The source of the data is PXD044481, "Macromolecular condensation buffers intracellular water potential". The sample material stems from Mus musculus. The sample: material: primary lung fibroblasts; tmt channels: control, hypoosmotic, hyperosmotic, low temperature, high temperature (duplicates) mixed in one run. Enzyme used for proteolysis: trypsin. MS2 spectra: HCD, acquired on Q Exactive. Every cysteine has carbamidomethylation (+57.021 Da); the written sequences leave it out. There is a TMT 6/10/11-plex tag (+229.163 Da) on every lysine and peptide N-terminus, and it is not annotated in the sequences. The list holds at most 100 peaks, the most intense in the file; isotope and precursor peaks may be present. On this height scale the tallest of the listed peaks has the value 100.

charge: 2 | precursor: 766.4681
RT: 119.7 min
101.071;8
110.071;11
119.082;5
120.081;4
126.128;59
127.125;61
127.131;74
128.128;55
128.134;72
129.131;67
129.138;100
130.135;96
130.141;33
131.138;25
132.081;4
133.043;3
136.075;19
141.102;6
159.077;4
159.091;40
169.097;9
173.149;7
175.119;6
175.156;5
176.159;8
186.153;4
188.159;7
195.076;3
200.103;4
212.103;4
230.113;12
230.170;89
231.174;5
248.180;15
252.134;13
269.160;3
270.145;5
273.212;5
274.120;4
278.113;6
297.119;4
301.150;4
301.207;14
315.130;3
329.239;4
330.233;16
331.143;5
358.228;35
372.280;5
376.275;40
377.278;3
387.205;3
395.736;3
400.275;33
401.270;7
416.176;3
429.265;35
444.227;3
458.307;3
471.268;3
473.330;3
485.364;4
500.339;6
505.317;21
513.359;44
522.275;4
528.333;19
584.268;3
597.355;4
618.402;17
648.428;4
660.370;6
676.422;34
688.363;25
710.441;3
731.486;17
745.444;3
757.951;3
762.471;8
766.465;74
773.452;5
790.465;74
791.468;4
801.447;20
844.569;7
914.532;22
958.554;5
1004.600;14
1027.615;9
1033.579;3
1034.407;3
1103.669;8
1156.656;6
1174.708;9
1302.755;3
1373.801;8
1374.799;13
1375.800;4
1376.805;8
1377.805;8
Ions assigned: 376.28: y1; 505.32: y2; 618.40: y3; 731.49: y4; 844.57: y5; 1004.60: y6; 1103.67: y7; 1174.71: y8; 358.23: b1; 429.27: b2; 528.33: b3; 688.36: b4; 801.45: b5; 914.53: b6; 1027.62: b7; 1156.66: b8; 330.23: a1; 401.27: a2; 500.34: a3; 660.37: a4; 773.45: a5; 757.95: precursor-NH3++; 766.47: precursor++; 331.14: internal-AVC; 387.21: internal-CIL; 444.23: internal-AVCI; 101.07: immonium Q; 133.04: immonium C(cam); 230.17: cleaved tag; 126.13: reporter; 127.13: reporter; 127.13: reporter; 128.13: reporter; 128.13: reporter; 129.13: reporter; 129.14: reporter; 130.14: reporter; 130.14: reporter; 131.14: reporter; 231.17: cleaved tag isotope; 377.28: y1 isotope
What it could be:
#1 QAVCILIEK	confident, 99%
Modified residues: only the fixed ones; Formula: C63[13C]8H124N14[15N]2O18S; Theoretical neutral mass: 1530.9209 Da; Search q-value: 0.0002; Protein: Tubulin-specific chaperone D (Tbcd, Q8BYA0); Observed mass: 1530.922 Da; Order not fixed by the main ion series: none